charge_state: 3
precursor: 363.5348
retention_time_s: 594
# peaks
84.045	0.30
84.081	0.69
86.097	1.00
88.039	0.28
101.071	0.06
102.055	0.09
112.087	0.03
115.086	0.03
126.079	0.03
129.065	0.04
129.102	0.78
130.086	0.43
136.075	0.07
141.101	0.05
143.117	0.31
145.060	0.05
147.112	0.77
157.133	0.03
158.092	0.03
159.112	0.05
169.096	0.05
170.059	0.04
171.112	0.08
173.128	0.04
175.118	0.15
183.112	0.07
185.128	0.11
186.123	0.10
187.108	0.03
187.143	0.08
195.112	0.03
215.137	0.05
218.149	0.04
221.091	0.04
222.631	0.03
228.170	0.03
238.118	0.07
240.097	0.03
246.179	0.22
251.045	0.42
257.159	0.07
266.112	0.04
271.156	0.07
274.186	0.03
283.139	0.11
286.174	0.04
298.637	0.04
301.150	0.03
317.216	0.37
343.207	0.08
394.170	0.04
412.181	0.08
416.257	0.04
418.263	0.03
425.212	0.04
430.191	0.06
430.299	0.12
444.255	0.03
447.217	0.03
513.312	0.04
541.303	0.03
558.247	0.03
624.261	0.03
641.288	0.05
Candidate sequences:
* DGKEQTIAVK (0.99)
Formula: C46H81N13O17
Calculated monoisotopic mass: 1087.5873 Da
Precursor mass error: -4.4 ppm
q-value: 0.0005
Protein: Putative periplasmic serine endoprotease DegP-like (htrA, A0A0K2GGK4)
Position in protein: 371-380
Measured neutral mass: 1087.583 Da
Peaks accounted for: y1 147.112, y2 246.179, y3 317.216, y3++ 159.112, y4 430.299, b3 301.150, b4 430.191, b5 558.247, y1-H2O 129.102, y1-NH3 130.086, y2-H2O 228.170, b3-H2O 283.139, b4-H2O 412.181, b6-H2O 641.288, a1 88.039, a2 145.060, int. AV-CO 143.117, int. IA-CO 157.133, int. AV 171.112, int. IA 185.128, int. GK 186.123, int. TI-CO 187.143, int. TI 215.137, int. TIA 286.174, Imm-E-H2O 84.045, Imm-K-NH3 84.081, Imm-L/I 86.097, Imm-Q 101.071, Imm-E 102.055

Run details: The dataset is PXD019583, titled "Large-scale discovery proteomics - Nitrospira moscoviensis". The sample originates from Nitrospira moscoviensis. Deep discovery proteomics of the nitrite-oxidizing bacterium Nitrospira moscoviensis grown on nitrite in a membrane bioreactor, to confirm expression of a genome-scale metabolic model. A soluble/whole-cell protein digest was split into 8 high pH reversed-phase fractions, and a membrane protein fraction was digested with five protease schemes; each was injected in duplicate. Recorded for this sample: run type: fraction series; strain: M-1; genome: NZ_CP011801.1; material: cells; medium: NOB mineral salts medium with nitrite; setting: membrane bioreactor, steady state; extract: soluble protein fraction, high pH reversed-phase fractionated; fraction: high pH fraction 1. For digestion, trypsin was used. What were the spectra measured on? Q Exactive.